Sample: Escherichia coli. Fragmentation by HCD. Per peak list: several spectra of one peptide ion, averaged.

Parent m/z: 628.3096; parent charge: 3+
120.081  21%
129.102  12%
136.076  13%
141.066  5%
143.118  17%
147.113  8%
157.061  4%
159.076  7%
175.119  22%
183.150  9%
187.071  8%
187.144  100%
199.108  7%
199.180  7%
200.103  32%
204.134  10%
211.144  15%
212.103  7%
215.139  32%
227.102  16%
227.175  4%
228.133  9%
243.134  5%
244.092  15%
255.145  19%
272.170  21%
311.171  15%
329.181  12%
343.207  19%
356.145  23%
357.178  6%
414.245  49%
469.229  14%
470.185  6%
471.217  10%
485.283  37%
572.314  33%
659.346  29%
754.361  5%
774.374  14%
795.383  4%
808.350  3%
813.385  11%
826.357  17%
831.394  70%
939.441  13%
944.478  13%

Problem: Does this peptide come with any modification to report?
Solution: No modifications to list.

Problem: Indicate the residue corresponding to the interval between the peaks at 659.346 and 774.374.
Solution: Delta = 115.028; match: aspartate (D) (residue mass 115.027).

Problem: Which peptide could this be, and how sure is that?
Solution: ADGINPEELLGDSSAAAPR, probability 0.99

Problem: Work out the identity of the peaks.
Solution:
* 159.076 = a2
* 175.119 = y1
* 187.071 = b2
* 199.108 = int(PE-CO)
* 199.180 = int(LL-CO)
* 212.103 = int(NP)
* 215.139 = int(EL-CO)
* 227.102 = int(PE)
* 227.175 = int(LL)
* 228.133 = int(IN)
* 243.134 = int(EL)
* 244.092 = b3
* 255.145 = y2-NH3
* 272.170 = y2
* 311.171 = int(AAAP)
* 329.181 = a4
* 343.207 = y3
* 356.145 = int(PEE)
* 357.178 = b4
* 414.245 = y4
* 469.229 = int(PEEL)
* 470.185 = int(NPEE)
* 471.217 = b5
* 485.283 = y5
* 572.314 = y6
* 659.346 = y7
* 774.374 = y8
* 808.350 = b8-H2O
* 813.385 = y9-H2O
* 826.357 = b8
* 831.394 = y9
* 939.441 = b9
* 944.478 = y10

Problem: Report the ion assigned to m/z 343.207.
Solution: The signal at m/z 343.207 corresponds to y3, namely the last 3 residues (APR), charge 1+.